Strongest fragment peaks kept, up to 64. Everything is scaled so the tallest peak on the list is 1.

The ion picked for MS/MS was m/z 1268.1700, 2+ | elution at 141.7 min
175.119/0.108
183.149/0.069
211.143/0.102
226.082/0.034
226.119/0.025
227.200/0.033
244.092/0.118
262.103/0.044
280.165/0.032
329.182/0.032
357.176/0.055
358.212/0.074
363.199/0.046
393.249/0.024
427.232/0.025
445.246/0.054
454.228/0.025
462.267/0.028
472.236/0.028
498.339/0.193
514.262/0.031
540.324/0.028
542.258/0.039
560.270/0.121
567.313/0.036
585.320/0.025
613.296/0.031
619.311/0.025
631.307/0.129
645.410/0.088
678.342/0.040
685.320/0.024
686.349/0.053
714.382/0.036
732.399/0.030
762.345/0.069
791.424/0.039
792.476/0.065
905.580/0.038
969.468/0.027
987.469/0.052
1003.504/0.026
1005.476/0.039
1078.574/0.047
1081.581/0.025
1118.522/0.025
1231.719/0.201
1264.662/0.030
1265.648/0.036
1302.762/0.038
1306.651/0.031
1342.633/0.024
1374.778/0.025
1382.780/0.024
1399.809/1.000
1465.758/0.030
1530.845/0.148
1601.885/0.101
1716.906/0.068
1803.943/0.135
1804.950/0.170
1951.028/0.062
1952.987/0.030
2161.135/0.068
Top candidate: SSSLPLFSDAMPAPTQLFFPLIR
Confidence: 99%
Modifications: none; Backbone bonds with an ion: 15 of 22; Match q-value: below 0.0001; From protein: Isoform 2 of [Pyruvate dehydrogenase [acetyl-transferring]]-phosphatase 1, mitochondrial (PDP1, Q9P0J1-2)
What each peak is: 175.119 y1 | 183.149 LP-28 internal | 211.143 LP internal | 244.092 b3-18 | 262.103 b3 | 357.176 b4-18 | 358.212 PLF internal | 445.246 PLFS internal | 454.228 b5-18 | 472.236 b5 | 498.339 y4 | 560.270 PLFSD internal | 567.313 b6-18 | 585.320 b6 | 631.307 PLFSDA internal | 645.410 y5 | 714.382 b7-18 | 732.399 b7 | 792.476 y6 | 987.469 b10-18 | 1005.476 b10 | 1118.522 b11-18 | 1231.719 y10 | 1302.762 y11 | 1382.780 y12-17 | 1399.809 y12 | 1530.845 y13 | 1601.885 y14 | 1716.906 y15 | 1803.943 y16 | 1804.950 y16 13C | 1951.028 y17 | 2161.135 y19

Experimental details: Species listed for the study: Homo sapiens and Mus musculus. Protein digestion was performed with trypsin. These spectra were measured on Q Exactive.